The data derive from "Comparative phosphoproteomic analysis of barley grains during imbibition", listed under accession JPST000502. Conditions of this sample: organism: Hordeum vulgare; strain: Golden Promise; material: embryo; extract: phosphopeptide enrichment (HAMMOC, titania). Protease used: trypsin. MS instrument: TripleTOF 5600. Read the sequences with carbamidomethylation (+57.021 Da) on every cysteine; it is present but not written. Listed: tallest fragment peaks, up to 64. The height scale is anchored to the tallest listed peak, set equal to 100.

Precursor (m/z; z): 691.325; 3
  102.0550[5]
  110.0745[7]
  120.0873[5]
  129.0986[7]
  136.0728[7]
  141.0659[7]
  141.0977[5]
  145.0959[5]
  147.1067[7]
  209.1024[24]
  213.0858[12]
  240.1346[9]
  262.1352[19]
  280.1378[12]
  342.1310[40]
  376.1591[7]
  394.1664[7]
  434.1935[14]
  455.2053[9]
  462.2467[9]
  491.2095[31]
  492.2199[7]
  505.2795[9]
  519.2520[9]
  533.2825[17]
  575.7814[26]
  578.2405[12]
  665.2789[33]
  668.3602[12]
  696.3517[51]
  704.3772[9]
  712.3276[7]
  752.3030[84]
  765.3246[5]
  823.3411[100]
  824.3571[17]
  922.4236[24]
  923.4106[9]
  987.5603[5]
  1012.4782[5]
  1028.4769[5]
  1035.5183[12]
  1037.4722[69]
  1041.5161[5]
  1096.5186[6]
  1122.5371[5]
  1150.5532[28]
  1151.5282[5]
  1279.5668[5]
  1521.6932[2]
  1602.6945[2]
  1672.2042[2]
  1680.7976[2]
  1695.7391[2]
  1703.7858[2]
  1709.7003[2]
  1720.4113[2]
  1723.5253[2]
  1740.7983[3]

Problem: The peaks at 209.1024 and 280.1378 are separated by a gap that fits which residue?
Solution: A gap of 71.0354 fits alanine (A), residue mass 71.0371.

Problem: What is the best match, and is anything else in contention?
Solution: AHAPGVYPDELVASSSGGDDK 99%

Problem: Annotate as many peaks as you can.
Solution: 102.0550 -> E immonium; 136.0728 -> Y immonium; 209.1024 -> b2; 213.0858 -> internal-PD; 262.1352 -> y2; 280.1378 -> b3; 342.1310 -> internal-PDE; 434.1935 -> y4; 491.2095 -> y5; 533.2825 -> b6; 575.7814 -> b11++; 578.2405 -> y6; 665.2789 -> y7; 696.3517 -> b7; 752.3030 -> y8; 823.3411 -> y9; 922.4236 -> y10; 923.4106 -> y19-H2O++; 1037.4722 -> b10; 1150.5532 -> b11; 1279.5668 -> y13; 1521.6932 -> y15-H2O; 1695.7391 -> y17

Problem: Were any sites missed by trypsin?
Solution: None present.

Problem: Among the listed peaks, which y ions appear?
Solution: y2, y4, y5, y6, y7, y8, y9, y10, y13 and y17.

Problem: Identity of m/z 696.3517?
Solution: m/z 696.3517: b7, the first 7 residues (AHAPGVY), charge 1+.

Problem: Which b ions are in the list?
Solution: b2, b3, b6, b7, b10 and b11.